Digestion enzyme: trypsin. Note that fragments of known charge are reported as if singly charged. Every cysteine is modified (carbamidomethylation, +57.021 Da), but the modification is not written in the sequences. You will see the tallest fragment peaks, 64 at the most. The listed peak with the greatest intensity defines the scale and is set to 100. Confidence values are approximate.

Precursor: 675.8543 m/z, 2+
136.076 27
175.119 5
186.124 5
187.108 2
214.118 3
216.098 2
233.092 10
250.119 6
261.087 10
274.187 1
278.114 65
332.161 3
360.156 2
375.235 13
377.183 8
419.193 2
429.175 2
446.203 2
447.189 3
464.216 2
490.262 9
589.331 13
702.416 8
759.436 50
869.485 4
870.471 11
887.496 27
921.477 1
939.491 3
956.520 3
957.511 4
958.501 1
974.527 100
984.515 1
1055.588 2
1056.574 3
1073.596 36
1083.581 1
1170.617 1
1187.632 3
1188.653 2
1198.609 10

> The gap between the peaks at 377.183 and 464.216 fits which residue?
Difference 87.033, in line with serine (S) (residue mass 87.032).

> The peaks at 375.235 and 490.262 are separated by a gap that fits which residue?
A gap of 115.027 fits aspartate (D), residue mass 115.027.

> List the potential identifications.
  YNVSQGLVDTVR 99%

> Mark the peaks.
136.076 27 imm Y
175.119 5 y1
186.124 5 int. NV-28
187.108 2 int. VS
214.118 3 int. NV
216.098 2 int. SQ
233.092 10 ?
250.119 6 a2
261.087 10 b2-17
274.187 1 y2
278.114 65 b2
332.161 3 ?
360.156 2 b3-17
375.235 13 y3
377.183 8 b3
419.193 2 ?
429.175 2 ?
446.203 2 b4-18
447.189 3 b4-17
464.216 2 b4
490.262 9 y4
589.331 13 y5
702.416 8 y6
759.436 50 y7
869.485 4 y8-18
870.471 11 y8-17
887.496 27 y8
921.477 1 ?
939.491 3 ?
956.520 3 y9-18
957.511 4 ?
958.501 1 ?
974.527 100 y9
984.515 1 ?
1055.588 2 y10-18
1056.574 3 y10-17
1073.596 36 y10
1083.581 1 ?
1170.617 1 y11-17
1187.632 3 y11
1188.653 2 ?
1198.609 10 ?

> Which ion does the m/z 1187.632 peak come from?
That peak, m/z 1187.632, is y11: the last 11 residues (NVSQGLVDTVR), charge 1+.

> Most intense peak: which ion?
At m/z 974.527: y9, corresponding to the last 9 residues (SQGLVDTVR), charge 1+.